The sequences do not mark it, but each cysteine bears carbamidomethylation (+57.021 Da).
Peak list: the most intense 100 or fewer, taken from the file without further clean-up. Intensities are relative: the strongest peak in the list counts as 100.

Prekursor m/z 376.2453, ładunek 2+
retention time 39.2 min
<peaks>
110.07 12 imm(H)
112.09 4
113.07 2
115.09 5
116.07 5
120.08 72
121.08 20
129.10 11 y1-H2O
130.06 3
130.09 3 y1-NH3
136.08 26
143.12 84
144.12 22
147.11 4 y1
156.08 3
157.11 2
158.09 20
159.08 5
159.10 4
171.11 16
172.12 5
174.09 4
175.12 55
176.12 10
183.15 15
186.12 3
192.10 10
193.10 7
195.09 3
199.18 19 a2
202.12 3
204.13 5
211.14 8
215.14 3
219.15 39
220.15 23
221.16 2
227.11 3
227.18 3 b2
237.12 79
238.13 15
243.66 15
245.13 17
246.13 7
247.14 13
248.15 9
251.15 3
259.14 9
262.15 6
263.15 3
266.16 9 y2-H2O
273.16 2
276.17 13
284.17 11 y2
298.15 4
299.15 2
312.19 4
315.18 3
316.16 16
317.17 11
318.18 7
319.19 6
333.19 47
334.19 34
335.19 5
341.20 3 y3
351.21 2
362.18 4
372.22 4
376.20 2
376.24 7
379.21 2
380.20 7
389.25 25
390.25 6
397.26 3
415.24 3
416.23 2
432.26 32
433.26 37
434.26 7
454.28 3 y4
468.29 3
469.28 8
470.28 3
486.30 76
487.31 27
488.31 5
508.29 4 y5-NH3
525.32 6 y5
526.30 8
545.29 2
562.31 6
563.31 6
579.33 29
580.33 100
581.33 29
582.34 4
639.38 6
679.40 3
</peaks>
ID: LLAIGHK
Est. probability: 0.90
Molecular formula: C35H62N10O8
Calculated mass: 750.4752 Da
Intensity explained: 6%
Backbone bonds with an ion: 5 of 6
Taxon: Mycobacterium tuberculosis
Apparently also in the isolation window: AVFVASR (2+, m/z 375.22): b2 (171.11), y1 (175.12), y2 (262.15), b3 (318.18), y3 (333.19), y4 (432.26), y5 (579.33)

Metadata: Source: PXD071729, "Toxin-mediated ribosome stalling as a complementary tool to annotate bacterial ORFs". Biological source: Mycobacterium tuberculosis H37Rv. Digestion was done with trypsin. Spectrometer: Orbitrap Eclipse.